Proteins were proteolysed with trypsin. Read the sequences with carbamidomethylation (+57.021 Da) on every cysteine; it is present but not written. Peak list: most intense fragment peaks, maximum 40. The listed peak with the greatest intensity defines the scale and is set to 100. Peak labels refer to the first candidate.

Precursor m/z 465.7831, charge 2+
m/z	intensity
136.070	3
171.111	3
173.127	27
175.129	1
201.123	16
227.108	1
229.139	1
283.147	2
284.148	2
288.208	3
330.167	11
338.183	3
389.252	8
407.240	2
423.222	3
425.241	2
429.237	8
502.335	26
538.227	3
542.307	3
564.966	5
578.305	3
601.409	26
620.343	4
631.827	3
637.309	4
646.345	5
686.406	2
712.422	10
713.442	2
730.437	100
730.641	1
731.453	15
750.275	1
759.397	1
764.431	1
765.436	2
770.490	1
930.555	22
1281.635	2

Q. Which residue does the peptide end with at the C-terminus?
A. R (arginine).

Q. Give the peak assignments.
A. [(288.208, "y2"), (389.252, "y3"), (502.335, "y4"), (601.409, "y5"), (730.437, "y6"), (201.123, "b2"), (330.167, "b3"), (429.237, "b4"), (712.422, "y6-H2O"), (173.127, "a2")]

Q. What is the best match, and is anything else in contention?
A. SIEVLTLR (99%)

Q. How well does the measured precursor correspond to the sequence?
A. Taking 465.7846 as the calculated m/z, the error equals -3.2 ppm.